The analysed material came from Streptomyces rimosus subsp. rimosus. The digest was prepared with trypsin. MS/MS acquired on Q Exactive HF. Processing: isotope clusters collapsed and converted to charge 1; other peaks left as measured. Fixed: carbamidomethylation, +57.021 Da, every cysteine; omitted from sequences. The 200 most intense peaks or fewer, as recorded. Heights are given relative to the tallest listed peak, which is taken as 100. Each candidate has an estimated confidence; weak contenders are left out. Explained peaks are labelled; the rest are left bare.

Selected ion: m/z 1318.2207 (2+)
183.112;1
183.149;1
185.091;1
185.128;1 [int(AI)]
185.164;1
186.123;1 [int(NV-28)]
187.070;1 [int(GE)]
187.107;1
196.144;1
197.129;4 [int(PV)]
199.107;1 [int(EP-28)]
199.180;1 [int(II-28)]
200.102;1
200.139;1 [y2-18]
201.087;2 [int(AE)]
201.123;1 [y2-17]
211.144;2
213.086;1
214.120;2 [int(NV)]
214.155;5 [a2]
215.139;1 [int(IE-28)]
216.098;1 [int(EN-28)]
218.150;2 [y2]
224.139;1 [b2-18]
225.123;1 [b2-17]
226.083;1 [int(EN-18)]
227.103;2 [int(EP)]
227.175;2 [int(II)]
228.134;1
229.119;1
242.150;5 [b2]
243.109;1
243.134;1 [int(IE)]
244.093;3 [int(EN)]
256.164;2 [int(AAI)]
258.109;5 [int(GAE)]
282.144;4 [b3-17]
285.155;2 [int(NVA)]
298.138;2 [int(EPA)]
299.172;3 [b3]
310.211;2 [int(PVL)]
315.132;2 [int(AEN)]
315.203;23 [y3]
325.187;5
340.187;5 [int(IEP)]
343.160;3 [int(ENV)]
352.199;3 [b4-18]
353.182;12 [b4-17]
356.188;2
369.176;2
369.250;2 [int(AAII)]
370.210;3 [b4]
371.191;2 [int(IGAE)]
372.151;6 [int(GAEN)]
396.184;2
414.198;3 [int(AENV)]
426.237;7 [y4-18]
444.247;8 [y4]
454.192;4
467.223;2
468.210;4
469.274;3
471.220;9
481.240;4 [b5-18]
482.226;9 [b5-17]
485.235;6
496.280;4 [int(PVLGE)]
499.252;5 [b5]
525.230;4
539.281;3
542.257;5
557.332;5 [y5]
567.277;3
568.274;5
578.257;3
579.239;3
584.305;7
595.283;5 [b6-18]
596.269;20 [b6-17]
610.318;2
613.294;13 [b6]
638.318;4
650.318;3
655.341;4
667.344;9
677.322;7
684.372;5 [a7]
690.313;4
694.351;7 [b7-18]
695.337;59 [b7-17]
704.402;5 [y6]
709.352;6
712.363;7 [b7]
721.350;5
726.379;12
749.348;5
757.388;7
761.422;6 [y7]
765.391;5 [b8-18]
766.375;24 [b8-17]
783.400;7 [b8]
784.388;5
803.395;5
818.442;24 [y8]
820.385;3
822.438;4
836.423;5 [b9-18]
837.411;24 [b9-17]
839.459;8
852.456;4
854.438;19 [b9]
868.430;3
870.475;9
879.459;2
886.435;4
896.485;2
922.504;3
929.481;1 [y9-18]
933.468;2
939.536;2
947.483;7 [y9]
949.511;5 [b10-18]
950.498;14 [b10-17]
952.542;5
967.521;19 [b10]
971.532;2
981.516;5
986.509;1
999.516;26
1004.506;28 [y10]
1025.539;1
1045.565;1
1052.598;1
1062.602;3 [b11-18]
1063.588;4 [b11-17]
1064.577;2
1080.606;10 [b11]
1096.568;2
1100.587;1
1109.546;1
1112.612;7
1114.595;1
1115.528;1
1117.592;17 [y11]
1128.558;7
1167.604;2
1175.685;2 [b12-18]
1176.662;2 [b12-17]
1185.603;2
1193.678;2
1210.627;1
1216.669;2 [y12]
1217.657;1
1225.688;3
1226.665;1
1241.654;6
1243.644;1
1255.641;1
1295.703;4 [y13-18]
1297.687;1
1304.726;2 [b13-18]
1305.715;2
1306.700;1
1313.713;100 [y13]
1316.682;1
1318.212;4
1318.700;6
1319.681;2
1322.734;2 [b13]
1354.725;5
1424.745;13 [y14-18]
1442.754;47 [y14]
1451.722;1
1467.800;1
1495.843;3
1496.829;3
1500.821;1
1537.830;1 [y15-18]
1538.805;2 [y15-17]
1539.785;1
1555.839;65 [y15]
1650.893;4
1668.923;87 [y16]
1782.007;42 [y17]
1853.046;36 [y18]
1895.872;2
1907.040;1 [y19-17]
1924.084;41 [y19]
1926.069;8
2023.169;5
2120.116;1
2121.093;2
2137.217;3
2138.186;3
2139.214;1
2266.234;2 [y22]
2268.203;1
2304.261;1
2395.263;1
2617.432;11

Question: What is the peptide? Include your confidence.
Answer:
#1 QIGAENVAAIIIEPVLGEGGFIEPAK	0.99

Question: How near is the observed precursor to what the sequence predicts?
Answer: The calculated m/z is 1318.2207, so the error is 0.0 ppm.